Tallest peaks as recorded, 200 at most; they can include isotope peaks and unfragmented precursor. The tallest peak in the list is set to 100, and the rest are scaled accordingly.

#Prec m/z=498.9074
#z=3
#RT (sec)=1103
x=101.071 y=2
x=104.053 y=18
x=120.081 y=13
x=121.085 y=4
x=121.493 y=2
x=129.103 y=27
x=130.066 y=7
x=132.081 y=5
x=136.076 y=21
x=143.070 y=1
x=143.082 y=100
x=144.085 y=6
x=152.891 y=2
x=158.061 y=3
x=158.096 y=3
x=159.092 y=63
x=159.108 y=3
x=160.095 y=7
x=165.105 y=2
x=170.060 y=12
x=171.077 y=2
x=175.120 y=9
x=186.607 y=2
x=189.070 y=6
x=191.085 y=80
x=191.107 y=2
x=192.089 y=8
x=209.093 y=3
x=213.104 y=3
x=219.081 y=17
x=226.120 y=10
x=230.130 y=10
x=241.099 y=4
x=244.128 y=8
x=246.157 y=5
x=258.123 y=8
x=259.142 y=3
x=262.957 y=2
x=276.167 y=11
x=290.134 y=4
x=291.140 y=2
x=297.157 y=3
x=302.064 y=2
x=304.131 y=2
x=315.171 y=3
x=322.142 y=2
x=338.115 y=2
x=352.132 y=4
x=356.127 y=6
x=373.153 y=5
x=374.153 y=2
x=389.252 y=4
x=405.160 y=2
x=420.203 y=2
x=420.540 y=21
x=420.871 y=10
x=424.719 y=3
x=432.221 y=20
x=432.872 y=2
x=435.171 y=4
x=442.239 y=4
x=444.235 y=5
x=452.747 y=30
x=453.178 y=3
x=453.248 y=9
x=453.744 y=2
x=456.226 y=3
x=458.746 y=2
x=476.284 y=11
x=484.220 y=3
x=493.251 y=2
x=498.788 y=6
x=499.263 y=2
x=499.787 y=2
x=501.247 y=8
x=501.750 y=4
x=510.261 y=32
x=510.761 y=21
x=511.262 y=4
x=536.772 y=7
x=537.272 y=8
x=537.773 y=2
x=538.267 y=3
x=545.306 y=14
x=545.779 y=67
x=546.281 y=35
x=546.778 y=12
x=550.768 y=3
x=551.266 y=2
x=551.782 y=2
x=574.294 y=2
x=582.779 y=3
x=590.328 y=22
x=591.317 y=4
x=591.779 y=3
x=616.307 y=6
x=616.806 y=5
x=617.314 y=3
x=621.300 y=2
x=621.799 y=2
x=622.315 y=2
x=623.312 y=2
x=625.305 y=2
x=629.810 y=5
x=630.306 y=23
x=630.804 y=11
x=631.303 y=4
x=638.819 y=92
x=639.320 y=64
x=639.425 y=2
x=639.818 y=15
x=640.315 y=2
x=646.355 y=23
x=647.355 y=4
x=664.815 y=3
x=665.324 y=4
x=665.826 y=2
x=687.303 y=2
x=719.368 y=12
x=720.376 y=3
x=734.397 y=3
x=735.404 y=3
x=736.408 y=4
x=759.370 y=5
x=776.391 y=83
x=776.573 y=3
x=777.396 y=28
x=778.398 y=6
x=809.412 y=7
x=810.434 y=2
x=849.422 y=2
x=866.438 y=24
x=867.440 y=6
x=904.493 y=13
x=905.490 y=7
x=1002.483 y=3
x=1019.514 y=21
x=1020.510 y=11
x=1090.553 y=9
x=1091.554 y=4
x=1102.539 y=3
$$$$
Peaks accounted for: 638.82 y11++; 776.39 y7; 191.09 a2; 545.78 y10++; 639.32 y11++ iso1; 159.09 imm. W; 546.28 y10++ iso1; 510.26 y9++; 452.75 y8++; 777.40 y7 iso1; 630.31 y11-NH3++; 590.33 y5; 1019.51 y9; 510.76 y9++ iso1; 104.05 imm. M; 219.08 b2; 639.82 y11++ iso2; 904.49 y8; 719.37 y6; 546.78 y10++ iso2; 476.28 y4; 1020.51 y9 iso1; 630.80 y11-NH3++ iso1; 276.17 y2; 230.13 y4-NH3++; 175.12 y1; 453.25 y8++ iso1; 1090.55 y10; 537.27 y10-NH3++; 244.13 int(DK); 258.12 int(WA); 501.25 int(WADK); 192.09 a2 iso1; 160.10 imm. W iso1; 905.49 y8 iso1; 536.77 y10-H2O++; 778.40 y7 iso2; 629.81 y11-H2O++; 444.24 y8-NH3++; 373.15 int(WAD); 759.37 y7-NH3; 1091.55 y10 iso1; 389.25 y3; 511.26 y9++ iso2; 631.30 y11-NH3++ iso2; 720.38 y6 iso1; 1002.48 y9-NH3; 259.14 y2-NH3; 374.15 int(WAD) iso1; 405.16 b3; 537.77 y10-NH3++ iso1; 640.32 y11++ iso3
Top candidate: SMWADKGENSLTR
Certainty: 0.99
Also possible: none close
Elemental formula: C62H99N19O22S; Intensity explained: 64%; Bond coverage: 11 of 12; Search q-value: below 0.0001; Protein: Thiamine thiazole synthase (thi4, Q6LXJ8); Taxon: Methanococcus maripaludis; Residues the ladder does not order: S1-M2

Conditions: Species in the dataset: Nitratidesulfovibrio vulgaris str. Hildenborough and Methanococcus maripaludis S2. Experimental condition: treatment: monoculture; material: whole cells; medium: CCMA medium, anaerobic, 37 °C; time: stationary phase. The digesting enzyme was trypsin. The spectra come from Orbitrap Exploris 480, and fragmentation was by HCD.